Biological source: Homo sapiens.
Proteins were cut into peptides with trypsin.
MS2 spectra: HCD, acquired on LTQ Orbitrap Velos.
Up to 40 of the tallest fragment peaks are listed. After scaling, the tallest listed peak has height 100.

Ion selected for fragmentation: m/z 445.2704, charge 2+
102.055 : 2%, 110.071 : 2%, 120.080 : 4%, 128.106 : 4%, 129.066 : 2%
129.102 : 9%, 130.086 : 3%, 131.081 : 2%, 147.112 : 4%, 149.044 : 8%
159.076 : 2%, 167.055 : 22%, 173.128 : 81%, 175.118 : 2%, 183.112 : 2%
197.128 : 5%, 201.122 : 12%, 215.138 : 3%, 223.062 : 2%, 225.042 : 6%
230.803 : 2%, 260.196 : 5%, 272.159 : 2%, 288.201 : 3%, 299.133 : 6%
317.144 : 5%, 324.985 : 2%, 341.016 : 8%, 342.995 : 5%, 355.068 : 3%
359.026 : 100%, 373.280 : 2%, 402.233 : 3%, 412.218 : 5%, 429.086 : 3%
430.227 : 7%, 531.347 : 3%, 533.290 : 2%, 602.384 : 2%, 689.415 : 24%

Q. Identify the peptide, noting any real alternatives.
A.
  SISASALLK, probability 0.99

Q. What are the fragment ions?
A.
129.102 → y1-H2O
130.086 → y1-NH3
147.112 → y1
173.128 → a2
183.112 → b2-H2O
201.122 → b2
260.196 → y2
272.159 → internal ISA
317.144 → internal SASA
373.280 → y3
531.347 → y5
602.384 → y6
689.415 → y7

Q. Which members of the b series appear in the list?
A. b2.

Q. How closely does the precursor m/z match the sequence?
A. With a calculated m/z of 445.2713, the error comes to -2.0 ppm.

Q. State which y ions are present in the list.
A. y1, y2, y3, y5, y6 and y7.

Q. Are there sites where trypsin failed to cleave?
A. None were missed.